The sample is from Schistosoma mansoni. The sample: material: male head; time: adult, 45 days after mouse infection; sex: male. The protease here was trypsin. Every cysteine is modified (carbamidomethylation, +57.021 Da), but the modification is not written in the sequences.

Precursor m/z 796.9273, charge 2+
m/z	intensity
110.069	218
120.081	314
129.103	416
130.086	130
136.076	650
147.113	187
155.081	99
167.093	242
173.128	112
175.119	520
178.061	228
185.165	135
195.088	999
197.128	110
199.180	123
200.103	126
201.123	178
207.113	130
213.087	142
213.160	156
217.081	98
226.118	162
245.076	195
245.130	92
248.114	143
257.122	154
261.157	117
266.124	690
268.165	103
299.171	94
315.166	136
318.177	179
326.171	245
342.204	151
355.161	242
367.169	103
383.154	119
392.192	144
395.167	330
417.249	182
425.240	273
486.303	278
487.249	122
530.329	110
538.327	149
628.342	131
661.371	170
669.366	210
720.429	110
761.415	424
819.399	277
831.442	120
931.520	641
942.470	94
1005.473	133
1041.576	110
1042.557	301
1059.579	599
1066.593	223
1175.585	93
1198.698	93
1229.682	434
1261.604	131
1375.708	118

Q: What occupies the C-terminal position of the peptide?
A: Lysine, written K.

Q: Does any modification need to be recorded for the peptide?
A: None to report.

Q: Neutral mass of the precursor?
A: The m/z less the proton mass (1.00728), all multiplied by 2, is 1591.840 Da.

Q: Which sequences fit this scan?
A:
- GHAEPDIVIMLVGNK - near certain

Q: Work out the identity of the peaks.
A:
m/z 147.113: y1
m/z 261.157: y2
m/z 318.177: y3
m/z 417.249: y4
m/z 530.329: y5
m/z 661.371: y6
m/z 195.088: b2
m/z 266.124: b3
m/z 395.167: b4
m/z 819.399: b8
m/z 129.103: y1-H2O
m/z 130.086: y1-NH3
m/z 248.114: b3-H2O
m/z 167.093: a2
m/z 367.169: a4
m/z 326.171: int. PDI
m/z 425.240: int. PDIV
m/z 538.327: int. PDIVI
m/z 669.366: int. PDIVIM
m/z 110.069: immonium H

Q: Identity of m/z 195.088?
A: The ion b2 gives the peak at m/z 195.088; it corresponds to the first 2 residues (GH), charge 1+.

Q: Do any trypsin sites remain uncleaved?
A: None were missed.

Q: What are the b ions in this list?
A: b2, b3, b4 and b8.

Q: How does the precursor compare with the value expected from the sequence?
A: Since the calculated m/z is 796.9269, the error works out to +0.5 ppm.